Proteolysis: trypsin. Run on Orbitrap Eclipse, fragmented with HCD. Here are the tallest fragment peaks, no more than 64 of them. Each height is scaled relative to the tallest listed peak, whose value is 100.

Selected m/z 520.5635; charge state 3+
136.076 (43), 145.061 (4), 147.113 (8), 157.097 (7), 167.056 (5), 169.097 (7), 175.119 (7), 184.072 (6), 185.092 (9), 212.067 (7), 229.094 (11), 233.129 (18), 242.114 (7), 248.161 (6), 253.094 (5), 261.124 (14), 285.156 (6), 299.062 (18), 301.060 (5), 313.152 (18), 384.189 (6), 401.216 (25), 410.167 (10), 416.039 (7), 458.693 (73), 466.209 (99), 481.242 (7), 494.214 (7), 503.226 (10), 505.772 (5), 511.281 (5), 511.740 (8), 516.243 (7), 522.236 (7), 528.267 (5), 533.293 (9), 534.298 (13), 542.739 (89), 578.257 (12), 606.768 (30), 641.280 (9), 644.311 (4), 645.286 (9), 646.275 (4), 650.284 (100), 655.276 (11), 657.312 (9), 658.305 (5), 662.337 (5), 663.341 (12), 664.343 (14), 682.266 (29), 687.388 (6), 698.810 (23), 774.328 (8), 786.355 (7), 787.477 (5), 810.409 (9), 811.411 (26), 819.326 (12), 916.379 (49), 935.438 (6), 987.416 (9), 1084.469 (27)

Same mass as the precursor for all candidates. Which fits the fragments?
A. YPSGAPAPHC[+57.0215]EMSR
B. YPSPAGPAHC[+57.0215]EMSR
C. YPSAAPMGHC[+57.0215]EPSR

Answer: A
In terms of matched b and y ions, the counts are 17 for A, 12 for B and 5 for C.

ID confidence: 0.99
Annotated peaks:
136.076	immonium Y
145.061	internal SG
157.097	internal PS-CO
169.097	internal AP
175.119	y1+
185.092	internal PS
233.129	a2+
242.114	internal PSG
261.124	b2+
313.152	internal PSGA
410.167	y6++
458.693	y7++
466.209	y13+++
481.242	internal PSGAPA
494.214	y8++
522.236	y4+
542.739	y9++
578.257	y10++
606.768	y11++
641.280	y12-H2O++
644.311	b7+
650.284	y12++
682.266	y5+
698.810	y13++
819.326	y6+
916.379	y7+
987.416	y8+
1084.469	y9+